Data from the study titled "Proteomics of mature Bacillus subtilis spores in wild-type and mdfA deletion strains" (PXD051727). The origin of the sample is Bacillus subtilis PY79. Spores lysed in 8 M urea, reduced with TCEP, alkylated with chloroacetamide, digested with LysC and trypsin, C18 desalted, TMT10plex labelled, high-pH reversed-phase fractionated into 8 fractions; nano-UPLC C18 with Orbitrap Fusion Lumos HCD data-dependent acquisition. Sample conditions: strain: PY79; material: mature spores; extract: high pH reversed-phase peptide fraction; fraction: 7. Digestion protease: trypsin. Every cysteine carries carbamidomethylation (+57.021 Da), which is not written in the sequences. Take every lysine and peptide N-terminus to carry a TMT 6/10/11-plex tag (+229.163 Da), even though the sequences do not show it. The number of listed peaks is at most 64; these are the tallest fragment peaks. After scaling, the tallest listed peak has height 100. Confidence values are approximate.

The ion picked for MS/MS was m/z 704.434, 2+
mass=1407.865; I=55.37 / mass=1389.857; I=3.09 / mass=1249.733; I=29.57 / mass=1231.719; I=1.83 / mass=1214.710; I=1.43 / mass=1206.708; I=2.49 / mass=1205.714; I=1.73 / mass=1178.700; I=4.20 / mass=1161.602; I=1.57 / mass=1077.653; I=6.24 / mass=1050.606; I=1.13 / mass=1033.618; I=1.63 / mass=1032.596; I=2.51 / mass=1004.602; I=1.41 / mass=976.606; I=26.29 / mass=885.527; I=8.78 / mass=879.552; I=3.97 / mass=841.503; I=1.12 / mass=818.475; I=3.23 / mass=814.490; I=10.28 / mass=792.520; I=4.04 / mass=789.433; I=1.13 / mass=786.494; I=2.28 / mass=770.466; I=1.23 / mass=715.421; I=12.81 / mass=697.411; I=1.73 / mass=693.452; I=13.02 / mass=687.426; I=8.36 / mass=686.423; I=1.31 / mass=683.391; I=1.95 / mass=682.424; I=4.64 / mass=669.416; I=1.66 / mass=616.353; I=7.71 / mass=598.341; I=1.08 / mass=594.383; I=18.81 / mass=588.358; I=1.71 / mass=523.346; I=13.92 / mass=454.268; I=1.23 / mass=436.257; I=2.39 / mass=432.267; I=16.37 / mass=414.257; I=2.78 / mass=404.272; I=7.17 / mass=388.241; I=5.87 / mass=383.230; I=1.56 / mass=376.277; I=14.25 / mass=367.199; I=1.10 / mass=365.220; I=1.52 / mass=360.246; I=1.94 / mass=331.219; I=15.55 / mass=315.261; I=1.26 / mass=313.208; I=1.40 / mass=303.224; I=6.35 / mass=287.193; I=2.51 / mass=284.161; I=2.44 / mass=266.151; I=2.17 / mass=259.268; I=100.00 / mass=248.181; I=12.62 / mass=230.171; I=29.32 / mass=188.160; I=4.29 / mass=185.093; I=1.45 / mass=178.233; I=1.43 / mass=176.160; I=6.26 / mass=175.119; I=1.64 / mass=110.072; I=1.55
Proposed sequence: TTPSVVAFK - very strong
Modifications: only the fixed ones
Monoisotopic mass: 1406.8539 Da
Cleavages seen: 8 of 8
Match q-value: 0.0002
Protein match: Chaperone protein DnaK (dnaK, P17820)
Protein positions: 35-43
Precursor neutral mass: 1406.853 Da
Fragment matches:
mass=1407.865; I=55.37; annotation=parent+ / mass=1389.857; I=3.09; annotation=n/a / mass=1249.733; I=29.57; annotation=n/a / mass=1231.719; I=1.83; annotation=n/a / mass=1214.710; I=1.43; annotation=n/a / mass=1206.708; I=2.49; annotation=n/a / mass=1205.714; I=1.73; annotation=n/a / mass=1178.700; I=4.20; annotation=n/a / mass=1161.602; I=1.57; annotation=n/a / mass=1077.653; I=6.24; annotation=y8+ / mass=1050.606; I=1.13; annotation=n/a / mass=1033.618; I=1.63; annotation=n/a / mass=1032.596; I=2.51; annotation=b8+ / mass=1004.602; I=1.41; annotation=a8+ / mass=976.606; I=26.29; annotation=y7+ / mass=885.527; I=8.78; annotation=b7+ / mass=879.552; I=3.97; annotation=y6+ / mass=841.503; I=1.12; annotation=n/a / mass=818.475; I=3.23; annotation=n/a / mass=814.490; I=10.28; annotation=b6+ / mass=792.520; I=4.04; annotation=y5+ / mass=789.433; I=1.13; annotation=n/a / mass=786.494; I=2.28; annotation=a6+ / mass=770.466; I=1.23; annotation=n/a / mass=715.421; I=12.81; annotation=b5+ / mass=697.411; I=1.73; annotation=b5-H2O+ / mass=693.452; I=13.02; annotation=y4+ / mass=687.426; I=8.36; annotation=a5+ / mass=686.423; I=1.31; annotation=n/a / mass=683.391; I=1.95; annotation=n/a / mass=682.424; I=4.64; annotation=n/a / mass=669.416; I=1.66; annotation=n/a / mass=616.353; I=7.71; annotation=b4+ / mass=598.341; I=1.08; annotation=b4-H2O+ / mass=594.383; I=18.81; annotation=y3+ / mass=588.358; I=1.71; annotation=a4+ / mass=523.346; I=13.92; annotation=y2+ / mass=454.268; I=1.23; annotation=int PSVVA / mass=436.257; I=2.39; annotation=n/a / mass=432.267; I=16.37; annotation=b2+ / mass=414.257; I=2.78; annotation=b2-H2O+ / mass=404.272; I=7.17; annotation=a2+ / mass=388.241; I=5.87; annotation=n/a / mass=383.230; I=1.56; annotation=int PSVV / mass=376.277; I=14.25; annotation=y1+ / mass=367.199; I=1.10; annotation=n/a / mass=365.220; I=1.52; annotation=n/a / mass=360.246; I=1.94; annotation=n/a / mass=331.219; I=15.55; annotation=b1+ / mass=315.261; I=1.26; annotation=n/a / mass=313.208; I=1.40; annotation=n/a / mass=303.224; I=6.35; annotation=a1+ / mass=287.193; I=2.51; annotation=n/a / mass=284.161; I=2.44; annotation=int PSV / mass=266.151; I=2.17; annotation=int PSV-H2O / mass=259.268; I=100.00; annotation=n/a / mass=248.181; I=12.62; annotation=n/a / mass=230.171; I=29.32; annotation=whole tag / mass=188.160; I=4.29; annotation=n/a / mass=185.093; I=1.45; annotation=n/a / mass=178.233; I=1.43; annotation=n/a / mass=176.160; I=6.26; annotation=n/a / mass=175.119; I=1.64; annotation=n/a / mass=110.072; I=1.55; annotation=n/a